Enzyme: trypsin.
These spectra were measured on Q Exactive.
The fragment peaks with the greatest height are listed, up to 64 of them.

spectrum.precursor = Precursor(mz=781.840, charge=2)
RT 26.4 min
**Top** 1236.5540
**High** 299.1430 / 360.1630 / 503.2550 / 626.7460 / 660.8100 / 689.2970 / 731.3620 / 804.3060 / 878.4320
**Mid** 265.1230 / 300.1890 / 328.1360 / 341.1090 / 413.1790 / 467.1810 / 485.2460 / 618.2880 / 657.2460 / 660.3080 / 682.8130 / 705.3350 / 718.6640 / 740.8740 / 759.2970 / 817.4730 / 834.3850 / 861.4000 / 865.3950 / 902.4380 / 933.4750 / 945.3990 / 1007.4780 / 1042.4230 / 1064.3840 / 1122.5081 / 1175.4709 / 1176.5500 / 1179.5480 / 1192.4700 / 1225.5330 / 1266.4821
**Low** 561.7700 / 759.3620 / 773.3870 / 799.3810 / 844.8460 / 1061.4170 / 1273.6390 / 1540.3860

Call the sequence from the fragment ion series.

The uncharged mass of the precursor at m/z 781.840 (2+) is 1561.665 Da.

y series, read from the C-terminus, starting from water plus a proton (19.018):
y? 503.2550: +484.2372 = a stretch that the mass alone does not identify
y? 618.2880: +115.0330 = D
y? 731.3620: +113.0740 = L/I
y? 878.4320: +147.0700 = F
y? 1007.4780: +129.0460 = E
y? 1122.5081: +115.0301 = a gap consistent with D
y? 1179.5480: +57.0399 = G
y? 1236.5540: +57.0060 = G
Subtracting the last y ion from MH+: 326.12 = a gap consistent with Y + Y

Partial sequence: (326.12 Da)GG(115.0301 Da)EFLD(484.2372 Da). Read L as L or I.

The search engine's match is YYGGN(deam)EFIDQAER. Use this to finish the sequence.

- YY: calculated 326.127, observed 326.12
- N(deam): calculated 115.027, observed 115.0301
- QAER: calculated 484.239, observed 484.2372
Peptide mass: 1561.669 Da (calculated).

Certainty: confident, 99%
Peak annotations:
a2+ 299.1430
y4-H2O+ 485.2460
y4+ 503.2550
y5+ 618.2880
y6+ 731.3620
y7-NH3+ 861.4000
y7+ 878.4320
b8+ 945.3990
y8+ 1007.4780
b9-H2O+ 1042.4230
y9+ 1122.5081
y10+ 1179.5480
y11+ 1236.5540